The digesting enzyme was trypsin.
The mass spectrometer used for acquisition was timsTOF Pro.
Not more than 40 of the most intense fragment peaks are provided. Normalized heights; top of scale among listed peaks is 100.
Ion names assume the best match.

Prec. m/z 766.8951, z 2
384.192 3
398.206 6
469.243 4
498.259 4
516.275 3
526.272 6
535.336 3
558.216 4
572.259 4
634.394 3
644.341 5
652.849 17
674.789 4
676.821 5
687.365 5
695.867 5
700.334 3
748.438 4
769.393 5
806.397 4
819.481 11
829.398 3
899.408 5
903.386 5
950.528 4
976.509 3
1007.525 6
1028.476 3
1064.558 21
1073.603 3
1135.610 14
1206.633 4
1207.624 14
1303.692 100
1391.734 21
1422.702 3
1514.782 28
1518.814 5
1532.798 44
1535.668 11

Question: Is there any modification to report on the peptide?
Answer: No, nothing to report.

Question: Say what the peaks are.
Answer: {"535.336": "y5", "634.394": "y6", "748.438": "y7", "819.481": "y8", "950.528": "y9", "1007.525": "y10", "1064.558": "y11", "1135.610": "y12", "1206.633": "y13", "1303.692": "y14", "695.867": "y15(2+)", "398.206": "b5", "469.243": "b6", "526.272": "b7", "899.408": "b11", "687.365": "y15-17(2+)", "1532.798": "precursor"}

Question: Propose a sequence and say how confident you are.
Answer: AASPAAGGMANVFAGIK (99%)

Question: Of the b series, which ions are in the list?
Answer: b5, b6, b7 and b11.

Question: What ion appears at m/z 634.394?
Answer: The annotation at m/z 634.394 is y6, which stands for the last 6 residues (VFAGIK), charge 1+.